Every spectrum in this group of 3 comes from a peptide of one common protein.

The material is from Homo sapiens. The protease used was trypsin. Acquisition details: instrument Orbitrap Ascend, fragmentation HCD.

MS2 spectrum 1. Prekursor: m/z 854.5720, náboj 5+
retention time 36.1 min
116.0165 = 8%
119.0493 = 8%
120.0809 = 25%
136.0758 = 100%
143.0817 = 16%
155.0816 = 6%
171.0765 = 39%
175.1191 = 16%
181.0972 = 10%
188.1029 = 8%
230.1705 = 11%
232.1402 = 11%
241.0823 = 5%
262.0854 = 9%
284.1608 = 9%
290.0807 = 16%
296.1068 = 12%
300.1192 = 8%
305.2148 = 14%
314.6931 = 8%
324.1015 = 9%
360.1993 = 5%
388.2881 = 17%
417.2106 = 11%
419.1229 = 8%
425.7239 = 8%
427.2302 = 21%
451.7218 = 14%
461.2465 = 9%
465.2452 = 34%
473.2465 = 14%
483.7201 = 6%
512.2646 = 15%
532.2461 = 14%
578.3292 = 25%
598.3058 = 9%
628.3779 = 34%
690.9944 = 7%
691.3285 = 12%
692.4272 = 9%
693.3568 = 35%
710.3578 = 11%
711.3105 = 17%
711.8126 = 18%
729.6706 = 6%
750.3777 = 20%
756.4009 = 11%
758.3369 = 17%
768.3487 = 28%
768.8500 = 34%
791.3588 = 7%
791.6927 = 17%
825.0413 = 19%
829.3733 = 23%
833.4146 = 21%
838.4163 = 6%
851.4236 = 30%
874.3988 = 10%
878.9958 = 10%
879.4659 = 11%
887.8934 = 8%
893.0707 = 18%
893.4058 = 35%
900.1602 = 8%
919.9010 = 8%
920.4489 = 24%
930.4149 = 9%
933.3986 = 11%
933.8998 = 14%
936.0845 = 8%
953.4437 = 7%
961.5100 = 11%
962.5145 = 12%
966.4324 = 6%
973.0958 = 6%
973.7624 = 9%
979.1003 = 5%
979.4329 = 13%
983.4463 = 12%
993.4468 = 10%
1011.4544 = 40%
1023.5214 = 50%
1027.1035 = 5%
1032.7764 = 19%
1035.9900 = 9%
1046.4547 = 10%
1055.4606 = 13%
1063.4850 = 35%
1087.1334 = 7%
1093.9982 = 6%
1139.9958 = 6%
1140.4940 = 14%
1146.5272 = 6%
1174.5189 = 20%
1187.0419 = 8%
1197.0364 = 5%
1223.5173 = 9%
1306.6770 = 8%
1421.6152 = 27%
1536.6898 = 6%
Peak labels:
120.08  immonium F
136.08  immonium Y
175.12  y1
232.14  y2
262.09  TC[Carbamidomethyl] internal
290.08  C[Carbamidomethyl]E internal
296.11  C[Carbamidomethyl]Y-28 internal
305.21  whole tag
324.10  C[Carbamidomethyl]Y internal
360.20  y3
419.12  C[Carbamidomethyl]EE internal
461.25  y4
465.25  b1
483.72  y8^2+
532.25  y9^2+
578.33  b2
598.31  y5
690.99  y15^3+
691.33  y15^3+ isotope
693.36  b3
711.31  y12^2+
711.81  y12^2+ isotope
750.38  b4
758.34  y6
791.36  y18^3+
791.69  y18^3+ isotope
825.04  y19^3+
829.37  y7
833.41  b5-18
851.42  b5
893.07  y21^3+
893.41  y21^3+ isotope
936.08  y22^3+
966.43  y8
979.10  y23^3+
979.43  y23^3+ isotope
993.45  b6-18
1011.45  b6
1035.99  y15^2+
1046.45  y9-17
1063.49  y9
1146.53  a7
1174.52  b7
1223.52  y10
1421.62  y12
Assignment: [TMTpro]-C[Carbamidomethyl]IN[Deamidated]GTC[Carbamidomethyl]YC[Carbamidomethyl]EEGFTGEDC[Carbamidomethyl]GK[TMTpro]PTC[Carbamidomethyl]PHAC[Carbamidomethyl]HTQGR - 0.99

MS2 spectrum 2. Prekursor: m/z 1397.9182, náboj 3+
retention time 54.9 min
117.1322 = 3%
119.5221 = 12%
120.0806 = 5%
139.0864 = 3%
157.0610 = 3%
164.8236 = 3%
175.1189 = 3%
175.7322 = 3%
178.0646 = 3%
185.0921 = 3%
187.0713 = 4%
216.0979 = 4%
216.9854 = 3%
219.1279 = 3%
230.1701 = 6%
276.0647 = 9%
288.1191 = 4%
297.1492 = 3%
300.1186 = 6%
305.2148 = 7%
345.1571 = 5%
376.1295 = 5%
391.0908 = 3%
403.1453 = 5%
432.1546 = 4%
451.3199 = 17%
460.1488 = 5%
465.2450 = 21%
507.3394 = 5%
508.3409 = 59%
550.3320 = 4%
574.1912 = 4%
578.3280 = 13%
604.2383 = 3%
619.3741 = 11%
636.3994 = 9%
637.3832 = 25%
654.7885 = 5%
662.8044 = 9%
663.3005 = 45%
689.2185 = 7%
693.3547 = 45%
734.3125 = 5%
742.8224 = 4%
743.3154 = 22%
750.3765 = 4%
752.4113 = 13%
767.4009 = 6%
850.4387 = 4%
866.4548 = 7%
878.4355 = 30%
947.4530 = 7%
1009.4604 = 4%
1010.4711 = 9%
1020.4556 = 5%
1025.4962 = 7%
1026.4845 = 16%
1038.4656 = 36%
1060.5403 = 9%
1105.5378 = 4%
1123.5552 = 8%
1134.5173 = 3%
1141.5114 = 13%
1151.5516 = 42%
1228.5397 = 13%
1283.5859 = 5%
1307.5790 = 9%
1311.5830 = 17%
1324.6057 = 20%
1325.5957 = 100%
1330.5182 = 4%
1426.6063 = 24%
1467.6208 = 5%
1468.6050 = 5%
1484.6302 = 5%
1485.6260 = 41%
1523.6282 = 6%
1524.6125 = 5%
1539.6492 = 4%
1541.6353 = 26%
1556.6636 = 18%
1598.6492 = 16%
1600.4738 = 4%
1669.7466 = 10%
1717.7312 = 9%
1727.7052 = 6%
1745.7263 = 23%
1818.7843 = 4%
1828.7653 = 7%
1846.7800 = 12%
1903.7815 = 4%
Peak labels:
120.08  immonium F
185.09  PS internal
187.07  GE internal
216.10  SQ internal
276.06  C[Carbamidomethyl]D internal
288.12  TGE internal
300.12  PSD internal
305.21  whole tag
345.16  LAC[Carbamidomethyl] internal
376.13  C[Carbamidomethyl]SQ internal
391.09  C[Carbamidomethyl]DD internal
403.15  TGED internal
451.32  y1
460.15  C[Carbamidomethyl]PSD internal
465.25  b1
508.34  y2
550.33  a2
574.19  PSDC[Carbamidomethyl]N internal
578.33  b2
619.37  y3-18
637.38  y3
654.79  y9-17^2+
663.30  y9^2+
689.22  PSDC[Carbamidomethyl]ND internal
693.35  b3
734.31  y10-18^2+
743.32  y10^2+
750.38  b4
752.41  y4
850.44  a5
866.45  y5
878.44  b5
1009.46  y6-17
1010.47  a6
1020.46  b6-18
1026.48  y6
1038.47  b6
1123.56  a7
1134.52  b7-17
1141.51  y7
1151.55  b7
1228.54  y8
1283.59  a8
1307.58  y9-18
1311.58  b8
1325.60  y9
1426.61  b9
1467.62  y10-18
1468.61  y10-17
1485.63  y10
1523.63  b10-18
1524.61  b10-17
1539.65  y11-17
1541.64  b10
1556.66  y11
1598.65  b11
1669.75  y12
1717.73  a12
1727.71  b12-18
1745.73  b12
1818.78  a13
1828.77  b13-18
1846.78  b13
1903.78  b14
Assignment: [TMTpro]-C[Carbamidomethyl]IDGQC[Carbamidomethyl]IC[Carbamidomethyl]DDGFTGEDC[Carbamidomethyl]SQLAC[Carbamidomethyl]PSDC[Carbamidomethyl]NDQ[Deamidated]GK[TMTpro] - 0.98

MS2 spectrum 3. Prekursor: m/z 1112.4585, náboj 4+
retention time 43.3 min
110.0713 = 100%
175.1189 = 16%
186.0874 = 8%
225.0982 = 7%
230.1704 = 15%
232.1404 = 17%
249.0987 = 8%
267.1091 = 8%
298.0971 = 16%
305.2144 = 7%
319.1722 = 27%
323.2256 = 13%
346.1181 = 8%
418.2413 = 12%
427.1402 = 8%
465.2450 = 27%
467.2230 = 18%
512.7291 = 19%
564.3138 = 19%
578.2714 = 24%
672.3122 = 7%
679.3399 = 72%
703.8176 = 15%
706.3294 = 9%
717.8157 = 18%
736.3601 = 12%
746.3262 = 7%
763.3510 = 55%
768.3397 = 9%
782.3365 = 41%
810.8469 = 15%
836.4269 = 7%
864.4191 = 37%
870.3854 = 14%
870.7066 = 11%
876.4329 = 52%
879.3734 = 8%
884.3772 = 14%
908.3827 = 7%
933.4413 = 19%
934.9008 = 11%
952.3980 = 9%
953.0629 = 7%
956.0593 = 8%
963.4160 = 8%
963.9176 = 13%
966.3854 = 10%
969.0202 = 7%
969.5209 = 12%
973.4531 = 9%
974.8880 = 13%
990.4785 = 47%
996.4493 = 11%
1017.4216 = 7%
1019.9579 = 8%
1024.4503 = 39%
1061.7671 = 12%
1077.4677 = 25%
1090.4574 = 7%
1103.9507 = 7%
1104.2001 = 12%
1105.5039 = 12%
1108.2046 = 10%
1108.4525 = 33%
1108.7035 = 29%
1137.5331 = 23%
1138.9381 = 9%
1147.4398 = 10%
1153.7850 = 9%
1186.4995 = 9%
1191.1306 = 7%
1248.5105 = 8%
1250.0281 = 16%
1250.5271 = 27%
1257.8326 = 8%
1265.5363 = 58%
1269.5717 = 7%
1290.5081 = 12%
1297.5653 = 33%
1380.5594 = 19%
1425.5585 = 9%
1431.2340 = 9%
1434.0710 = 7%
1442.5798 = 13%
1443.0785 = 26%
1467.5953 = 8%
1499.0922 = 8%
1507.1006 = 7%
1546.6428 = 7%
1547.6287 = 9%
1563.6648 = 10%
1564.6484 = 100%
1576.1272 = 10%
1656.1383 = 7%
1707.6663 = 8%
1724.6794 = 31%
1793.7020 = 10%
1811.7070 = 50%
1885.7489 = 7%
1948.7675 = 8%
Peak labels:
110.07  immonium H
175.12  y1
186.09  GQ internal
225.10  HS internal
232.14  y2
249.10  HE-18 internal
267.11  HE internal
298.10  C[Carbamidomethyl]H internal
305.21  whole tag
319.17  y3
346.12  GQC[Carbamidomethyl] internal
418.24  y4
427.14  C[Carbamidomethyl]HE internal
465.25  b1
564.31  b2
578.27  y5
679.34  b3
706.33  y6
717.82  b9^2+
736.36  b4
746.33  y7-17
763.35  y7
782.34  b10^2+
810.85  b11^2+
836.43  a5
864.42  b5
876.43  y8
879.37  b20^3+
884.38  b12^2+
908.38  b21^3+
934.90  b13^2+
963.42  b14^2+
963.92  b14^2+ isotope
973.45  y9-17
974.89  y17^2+
990.48  y9
996.45  a6
1019.96  b15^2+
1024.45  b6
1077.47  b16^2+
1105.50  y10
1108.20  precursor-17^4+
1108.45  precursor-17^4+ isotope
1108.70  precursor-17^4+ 2nd isotope
1137.53  b7
1138.94  y20-17^2+
1147.44  y20^2+
1191.13  b28^3+
1248.51  y11-17
1250.03  b19^2+
1250.53  b19^2+ isotope
1265.54  y11
1269.57  a8
1290.51  b31^3+
1297.57  b8
1380.56  y12
1434.07  y26-17^2+
1442.58  y26^2+
1443.08  y26^2+ isotope
1467.60  y13
1507.10  y27^2+
1546.64  b10-17
1547.63  y14-17
1563.66  b10
1564.65  y14
1724.68  y15
1793.70  y16-18
1811.71  y16
1948.77  y17
Assignment: [TMTpro]-C[Carbamidomethyl]VDGQC[Carbamidomethyl]IC[Carbamidomethyl]HEGFTGLDC[Carbamidomethyl]GQHSC[Carbamidomethyl]PSDC[Carbamidomethyl]N[Deamidated]NLGQC[Carbamidomethyl]VSGR - 0.95 or [TMTpro]-C[Carbamidomethyl]VDGQC[Carbamidomethyl]IC[Carbamidomethyl]HEGFTGLDC[Carbamidomethyl]GQHSC[Carbamidomethyl]PSDC[Carbamidomethyl]NN[Deamidated]LGQC[Carbamidomethyl]VSGR - 0.05

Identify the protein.
Tenascin (TNC, P24821).